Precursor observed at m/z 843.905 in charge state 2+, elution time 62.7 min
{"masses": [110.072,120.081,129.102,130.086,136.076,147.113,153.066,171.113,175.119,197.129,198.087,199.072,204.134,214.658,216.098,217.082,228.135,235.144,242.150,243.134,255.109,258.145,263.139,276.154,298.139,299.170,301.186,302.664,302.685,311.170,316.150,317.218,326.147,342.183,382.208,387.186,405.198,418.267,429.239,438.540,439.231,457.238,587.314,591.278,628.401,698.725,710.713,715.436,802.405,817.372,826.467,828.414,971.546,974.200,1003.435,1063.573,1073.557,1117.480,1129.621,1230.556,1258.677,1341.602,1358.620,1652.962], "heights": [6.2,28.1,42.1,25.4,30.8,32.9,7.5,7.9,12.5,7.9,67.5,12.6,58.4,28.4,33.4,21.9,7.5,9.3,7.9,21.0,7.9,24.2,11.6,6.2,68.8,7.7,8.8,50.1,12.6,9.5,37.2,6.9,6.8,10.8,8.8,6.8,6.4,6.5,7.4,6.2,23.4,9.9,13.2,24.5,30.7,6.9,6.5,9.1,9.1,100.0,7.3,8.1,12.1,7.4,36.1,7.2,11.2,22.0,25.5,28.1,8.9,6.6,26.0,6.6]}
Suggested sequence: GSALGALNGEPQ(deam)WEEK
Confidence: secure, 98%
Next best: none
Precursor neutral mass: 1685.795 Da
Order not fixed by the main ion series: G1-A3, G5-A6, G9-E10, P11-Q12
Ions assigned: y6 817.372, b3-H2O 198.087, y1-H2O 129.102, y8 1003.435, b3 216.098, y1 147.113, y10 1230.556, y12 1358.620, y1-NH3 130.086, y4 591.278, y2-H2O 258.145, b6-H2O 439.231, y9 1117.480, b6 457.238, b4-H2O 311.170, int(ALG) 242.150, int(ALN) 299.170, y3-H2O 387.186, y12-NH3 1341.602, y3 405.198, y2 276.154

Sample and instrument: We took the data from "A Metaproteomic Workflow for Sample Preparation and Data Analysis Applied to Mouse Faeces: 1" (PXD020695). Sample details: organism: mouse gut metagenome; material: faeces. The protein sample was treated with trypsin for digestion. The measurements used Q Exactive HF as the mass spectrometer and HCD for fragmentation.